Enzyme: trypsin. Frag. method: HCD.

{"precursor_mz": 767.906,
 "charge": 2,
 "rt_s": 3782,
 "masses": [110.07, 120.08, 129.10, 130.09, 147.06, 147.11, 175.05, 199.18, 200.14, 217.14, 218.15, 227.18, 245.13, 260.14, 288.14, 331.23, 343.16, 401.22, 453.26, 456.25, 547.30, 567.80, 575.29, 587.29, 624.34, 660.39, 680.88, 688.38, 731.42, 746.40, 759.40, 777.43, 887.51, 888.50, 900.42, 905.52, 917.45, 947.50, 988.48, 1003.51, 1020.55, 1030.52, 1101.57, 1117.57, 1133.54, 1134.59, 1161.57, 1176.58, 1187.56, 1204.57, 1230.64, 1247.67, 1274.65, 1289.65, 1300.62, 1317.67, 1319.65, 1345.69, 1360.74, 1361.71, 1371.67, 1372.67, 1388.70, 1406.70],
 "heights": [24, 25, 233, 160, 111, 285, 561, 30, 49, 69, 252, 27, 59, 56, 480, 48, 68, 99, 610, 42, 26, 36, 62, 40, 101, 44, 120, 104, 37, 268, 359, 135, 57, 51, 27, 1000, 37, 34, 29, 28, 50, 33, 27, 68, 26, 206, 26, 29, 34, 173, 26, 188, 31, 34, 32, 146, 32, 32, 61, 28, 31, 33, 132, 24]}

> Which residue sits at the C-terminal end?
K, lysine.

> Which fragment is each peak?
147.11 → y1 +K
218.15 → y2 +A
331.23 → y3 +L
905.52 → y8
453.26 → y8++
1020.55 → y9 +D
1134.59 → y10 +N
567.80 → y10++
1247.67 → y11 +I
624.34 → y11++
680.88 → y12++ +I
175.05 → b1 +[+43.0058]-M
288.14 → b2 +I
401.22 → b3 +I
1133.54 → b9
1204.57 → b10 +A
1317.67 → b11 +L
1388.70 → b12 +A
129.10 → y1-H2O
130.09 → y1-NH3
200.14 → y2-H2O
887.51 → y8-H2O
888.50 → y8-NH3
1003.51 → y9-NH3
1117.57 → y10-NH3
1230.64 → y11-NH3
1187.56 → b10-NH3
1371.67 → b12-NH3
147.06 → a1
260.14 → a2
1176.58 → a10
199.18 → int(II-CO)
227.18 → int(II)
343.16 → int(IND)
456.25 → int(IIND)
575.29 → int(PRYSA)
688.38 → int(PRYSAL)
1372.67 → b12-NH3 13C

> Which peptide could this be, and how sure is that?
* [+43.0058]-MIINDPRYSALAK: very high, 99%